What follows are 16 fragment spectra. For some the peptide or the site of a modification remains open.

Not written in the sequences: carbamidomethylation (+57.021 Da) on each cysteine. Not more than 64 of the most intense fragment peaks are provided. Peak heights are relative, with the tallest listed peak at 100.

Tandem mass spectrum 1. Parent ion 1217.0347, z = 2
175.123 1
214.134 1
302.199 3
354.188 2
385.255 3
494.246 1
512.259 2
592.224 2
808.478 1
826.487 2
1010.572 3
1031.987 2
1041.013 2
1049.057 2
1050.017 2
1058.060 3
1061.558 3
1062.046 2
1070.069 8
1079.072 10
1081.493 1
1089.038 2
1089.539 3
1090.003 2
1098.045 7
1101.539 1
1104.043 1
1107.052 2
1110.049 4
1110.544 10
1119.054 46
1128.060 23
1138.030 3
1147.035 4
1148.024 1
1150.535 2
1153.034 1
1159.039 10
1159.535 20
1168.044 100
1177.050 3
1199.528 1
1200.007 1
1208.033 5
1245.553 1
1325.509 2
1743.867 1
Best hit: no peptide assigned

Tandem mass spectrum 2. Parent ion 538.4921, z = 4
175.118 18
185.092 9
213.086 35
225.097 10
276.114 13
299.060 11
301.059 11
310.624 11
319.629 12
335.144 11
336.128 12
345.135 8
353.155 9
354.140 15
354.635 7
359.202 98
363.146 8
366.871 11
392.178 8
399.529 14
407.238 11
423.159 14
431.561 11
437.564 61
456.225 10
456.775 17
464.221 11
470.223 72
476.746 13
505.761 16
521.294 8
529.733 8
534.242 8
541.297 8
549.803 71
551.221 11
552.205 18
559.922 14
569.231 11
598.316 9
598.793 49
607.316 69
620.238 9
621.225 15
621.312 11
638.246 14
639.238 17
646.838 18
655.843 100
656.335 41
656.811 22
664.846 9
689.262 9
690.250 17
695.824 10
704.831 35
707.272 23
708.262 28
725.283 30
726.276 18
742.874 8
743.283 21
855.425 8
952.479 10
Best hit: QSHSESSPDGEVKSRT[+79.9663]PSR (0.75); or QSHSESSPDGEVKS[+79.9663]RTPSR (0.25)
Protein's organism: Mus musculus
Annotation (top candidate): y1 (175.118); y3 (359.202); y6++ (392.178); y7++ (456.225); y8++ (505.761); y10++ (598.793); y10+++ (399.529); y12++ (704.831); y12+++ (470.223); b3 (353.155); b5 (569.231); y7-H3PO4++ (407.238); y8-H3PO4++ (456.775); y9-H3PO4++ (521.294); y10-H3PO4++ (549.803); y11-H3PO4++ (607.316); y12-H3PO4++ (655.843); y12-H2O++ (695.824); y14-H3PO4++ (742.874); b3-H2O (335.144); b3-NH3 (336.128); b4-NH3 (423.159); b5-H2O (551.221); b5-NH3 (552.205); b5-H2O++ (276.114); b6-H2O (638.246); b6-NH3 (639.238); b6-H2O++ (319.629); b7-H2O (725.283); b7-H2O++ (363.146); int SP (185.092); int PD (213.086); int SH (225.097); int HSE (354.140); y12-H3PO4++ M+1 (656.335); b7-H2O M+1 (726.276)

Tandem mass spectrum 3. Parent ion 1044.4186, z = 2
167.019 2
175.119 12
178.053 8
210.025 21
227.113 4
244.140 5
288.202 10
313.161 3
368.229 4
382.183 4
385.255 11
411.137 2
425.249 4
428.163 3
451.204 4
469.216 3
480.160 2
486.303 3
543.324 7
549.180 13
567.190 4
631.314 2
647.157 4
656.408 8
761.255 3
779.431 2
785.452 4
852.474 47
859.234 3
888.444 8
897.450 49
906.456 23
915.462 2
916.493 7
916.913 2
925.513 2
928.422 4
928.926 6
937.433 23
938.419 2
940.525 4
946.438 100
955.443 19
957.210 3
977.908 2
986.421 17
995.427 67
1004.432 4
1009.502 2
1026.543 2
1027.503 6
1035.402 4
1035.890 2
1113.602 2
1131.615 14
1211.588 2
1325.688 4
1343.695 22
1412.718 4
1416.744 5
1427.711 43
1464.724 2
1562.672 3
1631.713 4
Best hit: SRS[+79.9663]S[+79.9663]S[+79.9663]PDSKMELGTPLR (0.95); or S[+79.9663]RSS[+79.9663]S[+79.9663]PDSKMELGTPLR (0.05)
Precursor error: +1.4 ppm
Intensity explained: 32%
Bond coverage: 12 of 16
Protein's organism: Mus musculus
Annotation (top candidate): y1 (175.119); y2 (288.202); y3 (385.255); y4 (486.303); y5 (543.324); y6 (656.408); y7 (785.452); y8 (916.493); y10 (1131.615); y12 (1343.695); b2 (244.140); b3 (411.137); b7 (957.210); y3-NH3 (368.229); y10-H2O (1113.602); y12-H2O (1325.688); y13-H3PO4 (1412.718); b2-NH3 (227.113); b3-H3PO4 (313.161); b4-H3PO4 (480.160); b5-H3PO4 (647.157); b7-H3PO4 (859.234); precursor-H3PO4++ (995.427); precursor-H2O++ (1035.402); precursor-H2O++ M+1 (1035.890)

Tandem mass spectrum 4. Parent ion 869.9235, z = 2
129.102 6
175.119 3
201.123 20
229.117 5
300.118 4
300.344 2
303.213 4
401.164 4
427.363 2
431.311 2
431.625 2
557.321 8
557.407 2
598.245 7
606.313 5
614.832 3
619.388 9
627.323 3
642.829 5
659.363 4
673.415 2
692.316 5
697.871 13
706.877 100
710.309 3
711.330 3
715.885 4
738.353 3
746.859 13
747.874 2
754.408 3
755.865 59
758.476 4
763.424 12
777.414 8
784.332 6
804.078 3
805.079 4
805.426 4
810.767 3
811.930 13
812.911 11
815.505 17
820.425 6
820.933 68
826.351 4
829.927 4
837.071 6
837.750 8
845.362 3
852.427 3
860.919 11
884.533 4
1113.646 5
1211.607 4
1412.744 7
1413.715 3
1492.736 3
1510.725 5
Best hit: DIPSDTQS[+79.9663]PVSTKRK (0.90); or DIPSDT[+79.9663]QSPVSTKRK (0.05)
Precursor error: +1.5 ppm
Intensity explained: 72%
Bond coverage: 6 of 14
Protein's organism: Mus musculus
Annotation (top candidate): y2 (303.213); y3 (431.311); y5 (619.388); y7 (815.505); y10 (1211.607); y10++ (606.313); y13 (1510.725); y13++ (755.865); b2 (229.117); y1-H2O (129.102); y8-H3PO4 (884.533); y10-H3PO4 (1113.646); y10-H3PO4++ (557.321); y11-H3PO4++ (614.832); y13-H3PO4 (1412.744); y13-H2O (1492.736); y13-H3PO4++ (706.877); y13-H2O++ (746.859); y14-H3PO4++ (763.424); b8-H3PO4 (826.351); b13-NH3++ (710.309); b14-H3PO4++ (747.874); a2 (201.123); precursor-H3PO4++ (820.933); precursor-H2O++ (860.919); int PSD (300.118); int PSDT (401.164)

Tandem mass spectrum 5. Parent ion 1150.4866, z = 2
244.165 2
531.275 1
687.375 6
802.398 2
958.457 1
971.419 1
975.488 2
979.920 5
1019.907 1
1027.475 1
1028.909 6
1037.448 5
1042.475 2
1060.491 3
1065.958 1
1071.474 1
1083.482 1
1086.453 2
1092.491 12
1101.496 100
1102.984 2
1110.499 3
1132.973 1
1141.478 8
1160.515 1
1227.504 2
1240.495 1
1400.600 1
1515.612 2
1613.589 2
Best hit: no reliable match

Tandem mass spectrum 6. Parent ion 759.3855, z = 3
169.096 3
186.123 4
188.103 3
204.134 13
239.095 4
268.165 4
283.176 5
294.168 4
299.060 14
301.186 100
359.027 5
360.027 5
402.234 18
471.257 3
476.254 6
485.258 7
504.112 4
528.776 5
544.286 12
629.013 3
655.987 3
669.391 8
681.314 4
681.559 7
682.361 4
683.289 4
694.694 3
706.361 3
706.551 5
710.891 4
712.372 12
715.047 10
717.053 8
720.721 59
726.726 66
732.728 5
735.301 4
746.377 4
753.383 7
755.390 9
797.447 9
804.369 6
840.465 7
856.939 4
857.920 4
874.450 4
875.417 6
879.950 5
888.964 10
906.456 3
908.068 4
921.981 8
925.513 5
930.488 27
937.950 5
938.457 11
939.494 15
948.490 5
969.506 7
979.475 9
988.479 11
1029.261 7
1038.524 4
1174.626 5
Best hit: ARGTSAPAKESS[+79.9663]QKGAPAVTPGK (0.75); or ARGTSAPAKES[+79.9663]SQKGAPAVTPGK (0.20)
Protein's organism: Mus musculus
Annotation (top candidate): y2 (204.134); y3 (301.186); y4 (402.234); y7 (669.391); y9 (797.447); b6 (544.286); b8 (712.372); b9 (840.465); b10 (969.506); b10++ (485.258); b11++ (528.776); b19++ (937.950); b20++ (988.479); y2-H2O (186.123); y3-H2O (283.176); y17-H2O++ (857.920); b10-H2O++ (476.254); b11-H2O (1038.524); b16-H3PO4++ (755.390); b19-H3PO4++ (888.964); b20-H3PO4++ (939.494); b20-H2O++ (979.475); precursor-H3PO4+++ (726.726); precursor-H2O+++ (753.383); int AP (169.096); int PAV (268.165)

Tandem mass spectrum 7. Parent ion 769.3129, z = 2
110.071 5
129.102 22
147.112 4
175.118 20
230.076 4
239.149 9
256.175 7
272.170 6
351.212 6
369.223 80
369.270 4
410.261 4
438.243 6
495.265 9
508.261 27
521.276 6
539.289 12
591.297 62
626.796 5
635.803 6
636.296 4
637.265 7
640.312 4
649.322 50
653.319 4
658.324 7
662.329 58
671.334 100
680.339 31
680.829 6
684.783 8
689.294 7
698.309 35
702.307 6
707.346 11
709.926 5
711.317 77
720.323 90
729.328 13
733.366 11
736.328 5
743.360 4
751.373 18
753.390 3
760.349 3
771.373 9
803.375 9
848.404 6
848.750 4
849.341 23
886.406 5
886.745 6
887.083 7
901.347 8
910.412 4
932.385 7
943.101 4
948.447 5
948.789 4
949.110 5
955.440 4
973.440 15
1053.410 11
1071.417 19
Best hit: VRHDT[+79.9663]PDTS[+79.9663]PPR (0.98)
Precursor error: -0.7 ppm
Intensity explained: 41%
Bond coverage: 7 of 11
Protein's organism: Mus musculus
Annotation: y1 (175.118); y2 (272.170); y3 (369.223); y5 (637.265); y7 (849.341); b2 (256.175); b4 (508.261); b7 (901.347); y3-H2O (351.212); y4-H3PO4 (438.243); y5-H3PO4 (539.289); y7-H3PO4 (751.373); y8-H3PO4 (932.385); b2-NH3 (239.149); b5-H3PO4 (591.297); b7-H3PO4 (803.375); b9-H3PO4 (1071.417); precursor-H3PO4++ (720.323); immonium H (110.071)

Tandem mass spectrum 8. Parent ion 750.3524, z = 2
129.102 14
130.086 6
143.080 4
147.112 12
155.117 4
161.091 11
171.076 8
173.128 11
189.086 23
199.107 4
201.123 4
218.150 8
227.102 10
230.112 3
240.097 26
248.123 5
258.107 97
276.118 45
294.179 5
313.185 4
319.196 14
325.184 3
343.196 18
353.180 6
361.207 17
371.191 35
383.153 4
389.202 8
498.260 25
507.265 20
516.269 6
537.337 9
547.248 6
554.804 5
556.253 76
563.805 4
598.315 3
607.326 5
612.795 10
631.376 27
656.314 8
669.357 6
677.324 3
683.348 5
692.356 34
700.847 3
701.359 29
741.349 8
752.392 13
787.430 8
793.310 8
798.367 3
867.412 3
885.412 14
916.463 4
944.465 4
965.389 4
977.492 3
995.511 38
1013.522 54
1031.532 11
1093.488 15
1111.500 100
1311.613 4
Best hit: TSSLPESS[+79.9663]PSKTAK (0.85); or TSSLPES[+79.9663]SPSKTAK (0.10)
Precursor error: -0.9 ppm
Intensity explained: 73%
Bond coverage: 9 of 13
Protein's organism: Mus musculus
Annotation (top candidate): y1 (147.112); y2 (218.150); y3 (319.196); y6 (631.376); y7 (798.367); y8 (885.412); y10 (1111.500); y10++ (556.253); y11++ (612.795); y12 (1311.613); y12++ (656.314); b2 (189.086); b3 (276.118); b4 (389.202); y1-H2O (129.102); y1-NH3 (130.086); y2-NH3 (201.123); y8-H3PO4 (787.430); y9-H3PO4 (916.463); y10-H3PO4 (1013.522); y10-H2O (1093.488); y10-H3PO4++ (507.265); y10-H2O++ (547.248); y11-H3PO4++ (563.805); y12-H3PO4++ (607.326); b2-H2O (171.076); b3-H2O (258.107); b4-H2O (371.191); a2 (161.091); a3 (248.123); a4 (361.207); precursor-H3PO4++ (701.359); precursor-H2O++ (741.349); int PE-CO (199.107); int PE (227.102); int PSK (313.185)

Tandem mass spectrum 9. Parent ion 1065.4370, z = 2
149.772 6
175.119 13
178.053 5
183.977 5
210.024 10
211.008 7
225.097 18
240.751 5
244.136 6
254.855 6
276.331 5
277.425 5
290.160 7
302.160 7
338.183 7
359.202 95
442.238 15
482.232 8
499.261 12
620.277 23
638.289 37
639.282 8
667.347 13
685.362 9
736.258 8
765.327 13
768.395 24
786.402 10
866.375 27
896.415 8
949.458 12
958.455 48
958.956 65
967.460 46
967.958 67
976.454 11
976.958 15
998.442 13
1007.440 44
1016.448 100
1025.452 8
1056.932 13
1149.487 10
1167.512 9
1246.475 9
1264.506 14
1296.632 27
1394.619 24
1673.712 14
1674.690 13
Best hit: HSLSGSS[+79.9663]PGMKDTPQT[+79.9663]PSR (0.80); or HSLS[+79.9663]GSSPGMKDTPQT[+79.9663]PSR (0.10); or HSLSGS[+79.9663]SPGMKDTPQT[+79.9663]PSR (0.05)
Protein's organism: Mus musculus
Annotation (top candidate): y1 (175.119); y3 (359.202); y6 (765.327); y7 (866.375); y12 (1394.619); b2 (225.097); b3 (338.183); b5 (482.232); b7 (736.258); b11 (1149.487); b12 (1264.506); y2-H2O (244.136); y4-H3PO4 (442.238); y6-H3PO4 (667.347); y7-H3PO4 (768.395); y12-H3PO4 (1296.632); b7-H3PO4 (638.289); b12-H2O (1246.475); b16-H3PO4 (1673.712); precursor-H3PO4++ (1016.448); precursor-NH3++ (1056.932); b7-H3PO4 M+1 (639.282); b16-H3PO4 M+1 (1674.690)

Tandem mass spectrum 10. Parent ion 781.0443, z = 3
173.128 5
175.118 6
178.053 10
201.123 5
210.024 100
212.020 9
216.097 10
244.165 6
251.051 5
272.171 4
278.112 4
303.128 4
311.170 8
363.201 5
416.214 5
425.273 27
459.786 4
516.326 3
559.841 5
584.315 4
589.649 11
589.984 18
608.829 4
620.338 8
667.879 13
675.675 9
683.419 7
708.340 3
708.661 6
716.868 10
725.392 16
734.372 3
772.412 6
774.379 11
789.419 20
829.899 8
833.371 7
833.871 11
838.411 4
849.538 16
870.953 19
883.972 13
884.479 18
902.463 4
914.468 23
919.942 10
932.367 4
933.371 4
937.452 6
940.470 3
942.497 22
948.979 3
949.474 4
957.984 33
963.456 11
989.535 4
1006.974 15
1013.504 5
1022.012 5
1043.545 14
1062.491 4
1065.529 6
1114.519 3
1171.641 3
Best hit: LSQSSYQDSESLS[+79.9663]PPRKVPR (0.95)
Precursor error: -0.0 ppm
Intensity explained: 48%
Bond coverage: 12 of 19
Protein's organism: Mus musculus
Annotation: y1 (175.118); y2 (272.171); y7 (849.538); y7++ (425.273); y10++ (608.829); y12++ (716.868); y13++ (774.379); y14++ (838.411); y15++ (919.942); y16++ (963.456); y17++ (1006.974); y19++ (1114.519); b2 (201.123); b4 (416.214); y8-H3PO4++ (459.786); y9-H3PO4++ (516.326); y10-H3PO4++ (559.841); y12-H3PO4++ (667.879); y13-H3PO4++ (725.392); y14-H3PO4++ (789.419); y14-NH3++ (829.899); y15-H3PO4++ (870.953); y16-H3PO4++ (914.468); y17-H3PO4++ (957.984); y18-H3PO4++ (1022.012); y18-NH3++ (1062.491); y19-H3PO4++ (1065.529); b3-H2O (311.170); a2 (173.128); int SQ (216.097); int SQS (303.128)

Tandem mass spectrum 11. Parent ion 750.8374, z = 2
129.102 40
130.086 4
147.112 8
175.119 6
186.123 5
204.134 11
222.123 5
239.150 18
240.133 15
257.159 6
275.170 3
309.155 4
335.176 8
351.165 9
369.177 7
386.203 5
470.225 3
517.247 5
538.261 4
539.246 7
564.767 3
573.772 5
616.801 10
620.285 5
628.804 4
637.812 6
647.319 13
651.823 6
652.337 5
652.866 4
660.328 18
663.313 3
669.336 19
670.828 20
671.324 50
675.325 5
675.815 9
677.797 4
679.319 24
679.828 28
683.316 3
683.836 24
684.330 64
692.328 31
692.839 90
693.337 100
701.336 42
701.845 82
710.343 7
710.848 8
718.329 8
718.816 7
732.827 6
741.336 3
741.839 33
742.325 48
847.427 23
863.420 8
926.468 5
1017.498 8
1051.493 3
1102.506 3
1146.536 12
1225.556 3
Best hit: QKETS[+79.9663]PRMQMGK (0.85); or QKET[+79.9663]SPRMQMGK (0.10)
Precursor error: -1.6 ppm
Intensity explained: 34%
Bond coverage: 6 of 11
Protein's organism: Mus musculus
Annotation (top candidate): y1 (147.112); y2 (204.134); y3 (335.176); y7 (847.427); b2 (257.159); b3 (386.203); y1-H2O (129.102); y1-NH3 (130.086); y2-H2O (186.123); y9-H3PO4 (1017.498); y10-H3PO4 (1146.536); y10-H3PO4++ (573.772); y11-H3PO4++ (637.812); b2-H2O (239.150); b2-NH3 (240.133); b3-NH3 (369.177); b4-NH3 (470.225); b11-H3PO4++ (628.804); precursor-H3PO4++ (701.845); precursor-H2O++ (741.839); precursor-NH3++ (742.325)

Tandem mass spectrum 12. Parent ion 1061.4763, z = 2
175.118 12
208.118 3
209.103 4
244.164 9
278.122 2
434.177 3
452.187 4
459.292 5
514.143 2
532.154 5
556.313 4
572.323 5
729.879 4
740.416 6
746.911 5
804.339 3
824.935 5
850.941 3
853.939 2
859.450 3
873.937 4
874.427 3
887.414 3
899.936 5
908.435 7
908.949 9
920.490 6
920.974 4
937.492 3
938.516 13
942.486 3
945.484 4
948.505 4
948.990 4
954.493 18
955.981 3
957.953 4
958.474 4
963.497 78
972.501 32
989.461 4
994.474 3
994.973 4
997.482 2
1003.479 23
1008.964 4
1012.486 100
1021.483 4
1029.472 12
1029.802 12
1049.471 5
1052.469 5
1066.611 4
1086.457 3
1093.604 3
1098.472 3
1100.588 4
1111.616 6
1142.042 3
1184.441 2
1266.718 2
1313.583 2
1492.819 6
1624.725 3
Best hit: HAS[+79.9663]SS[+79.9663]PESLKPTPAPGSRR (0.80); or HAS[+79.9663]S[+79.9663]SPESLKPTPAPGSRR (0.10); or HASS[+79.9663]S[+79.9663]PESLKPTPAPGSRR (0.05)
Protein's organism: Mus musculus
Annotation (top candidate): y1 (175.118); y5 (572.323); y7 (740.416); y9 (938.516); y10 (1066.611); y12 (1266.718); y14 (1492.819); y14++ (746.911); y16++ (873.937); b2 (209.103); b10 (1184.441); y16-H3PO4++ (824.935); y17-H3PO4++ (908.435); b3-H3PO4 (278.122); b5-H3PO4 (532.154); b10-H3PO4 (1086.457); precursor-H3PO4++ (1012.486); precursor-H2O++ (1052.469); y16++ M+1 (874.427); y17-H3PO4++ M+1 (908.949)

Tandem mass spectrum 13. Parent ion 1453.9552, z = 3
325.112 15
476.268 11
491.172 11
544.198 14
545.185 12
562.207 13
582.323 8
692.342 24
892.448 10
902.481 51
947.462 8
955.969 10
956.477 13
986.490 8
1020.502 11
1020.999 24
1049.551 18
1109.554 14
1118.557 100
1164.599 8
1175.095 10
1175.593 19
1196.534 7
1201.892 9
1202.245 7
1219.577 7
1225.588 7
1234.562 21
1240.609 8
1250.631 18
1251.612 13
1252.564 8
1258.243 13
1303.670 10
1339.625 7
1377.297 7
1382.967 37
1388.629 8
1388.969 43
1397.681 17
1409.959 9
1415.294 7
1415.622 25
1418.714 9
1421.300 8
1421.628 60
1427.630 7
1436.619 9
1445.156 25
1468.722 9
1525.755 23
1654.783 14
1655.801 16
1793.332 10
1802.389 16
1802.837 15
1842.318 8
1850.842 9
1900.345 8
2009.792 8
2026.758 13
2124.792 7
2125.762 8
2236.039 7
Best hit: not identified

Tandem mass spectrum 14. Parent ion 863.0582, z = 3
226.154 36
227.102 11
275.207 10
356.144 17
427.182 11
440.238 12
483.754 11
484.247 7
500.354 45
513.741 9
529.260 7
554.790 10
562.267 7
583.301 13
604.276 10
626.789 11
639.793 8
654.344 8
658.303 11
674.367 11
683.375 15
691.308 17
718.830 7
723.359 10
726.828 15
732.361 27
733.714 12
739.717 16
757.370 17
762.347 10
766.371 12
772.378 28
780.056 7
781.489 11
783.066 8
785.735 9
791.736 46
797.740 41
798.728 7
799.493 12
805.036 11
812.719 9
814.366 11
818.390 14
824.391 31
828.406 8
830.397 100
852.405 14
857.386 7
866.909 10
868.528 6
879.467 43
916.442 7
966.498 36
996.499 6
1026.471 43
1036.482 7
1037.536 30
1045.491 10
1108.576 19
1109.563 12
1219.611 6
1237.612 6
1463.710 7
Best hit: SSPKEEVAS[+79.9663]EPEEAASPTT[+79.9663]PKKK (0.85); or SSPKEEVAS[+79.9663]EPEEAASPT[+79.9663]TPKKK (0.10)
Precursor error: +0.9 ppm
Intensity explained: 69%
Bond coverage: 13 of 22
Protein's organism: Mus musculus
Annotation (top candidate): y2 (275.207); y4 (500.354); y7 (879.467); y7++ (440.238); y8 (966.498); y8++ (483.754); y9 (1037.536); y10 (1108.576); y10++ (554.790); y11 (1237.612); y13 (1463.710); y13++ (732.361); y21+++ (805.036); b5 (529.260); b6 (658.303); b7 (757.370); b8 (828.406); y7-H3PO4 (781.489); y8-H3PO4 (868.528); y11-H2O (1219.611); y13-H3PO4++ (683.375); y13-H2O++ (723.359); y16-H3PO4++ (866.909); y17-H3PO4++ (916.442); y19-H3PO4++ (1045.491); b10-H3PO4 (1026.471); b10-H3PO4++ (513.741); b11-H3PO4++ (562.267); b12-H3PO4++ (626.789); b13-H3PO4++ (691.308); b14-H3PO4++ (726.828); b15-H3PO4++ (762.347); precursor-H3PO4+++ (830.397); precursor-NH3+++ (857.386); int PK (226.154); int EP (227.102); int EPE (356.144); int PEEA (427.182); int PKEEV (583.301); int PKEEVA (654.344); y8++ M+1 (484.247); y10 M+1 (1109.563)

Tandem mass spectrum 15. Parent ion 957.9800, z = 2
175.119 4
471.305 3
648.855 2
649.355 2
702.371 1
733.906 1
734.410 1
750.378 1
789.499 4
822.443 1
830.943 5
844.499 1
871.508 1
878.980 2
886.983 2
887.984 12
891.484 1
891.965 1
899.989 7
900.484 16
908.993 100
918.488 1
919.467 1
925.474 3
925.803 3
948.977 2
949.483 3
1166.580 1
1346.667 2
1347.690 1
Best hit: no confident match

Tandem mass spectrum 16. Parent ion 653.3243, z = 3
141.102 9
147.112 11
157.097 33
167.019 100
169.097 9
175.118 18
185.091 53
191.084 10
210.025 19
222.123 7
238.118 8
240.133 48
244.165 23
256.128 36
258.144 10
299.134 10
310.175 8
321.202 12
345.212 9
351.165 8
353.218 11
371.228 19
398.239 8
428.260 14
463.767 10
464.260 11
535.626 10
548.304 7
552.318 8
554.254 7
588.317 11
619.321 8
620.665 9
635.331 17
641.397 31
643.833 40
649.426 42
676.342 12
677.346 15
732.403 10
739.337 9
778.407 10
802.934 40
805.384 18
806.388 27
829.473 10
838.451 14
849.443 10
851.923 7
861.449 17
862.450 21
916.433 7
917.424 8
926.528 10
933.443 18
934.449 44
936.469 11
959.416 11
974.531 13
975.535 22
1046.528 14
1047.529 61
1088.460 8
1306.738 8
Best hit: SPAPSNPTLS[+79.9663]PSTPAKTPK (0.80); or SPAPSNPT[+79.9663]LSPSTPAKTPK (0.15)
Protein's organism: Mus musculus
Annotation (top candidate): y1 (147.112); y2 (244.165); y3 (345.212); y6 (641.397); y6++ (321.202); y8 (829.473); y9 (926.528); y9++ (463.767); y16++ (851.923); b2 (185.091); b3 (256.128); b6 (554.254); y13-H3PO4 (1306.738); y16-H3PO4++ (802.934); y17-H3PO4++ (838.451); b3-H2O (238.118); a2 (157.097); precursor-H3PO4+++ (620.665); int PSN (299.134); int TPAK (398.239); y9++ M+1 (464.260)

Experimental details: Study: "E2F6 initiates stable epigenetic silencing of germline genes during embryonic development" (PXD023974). The biological material was derived from Mus musculus. MS/MS acquired on Q Exactive Plus.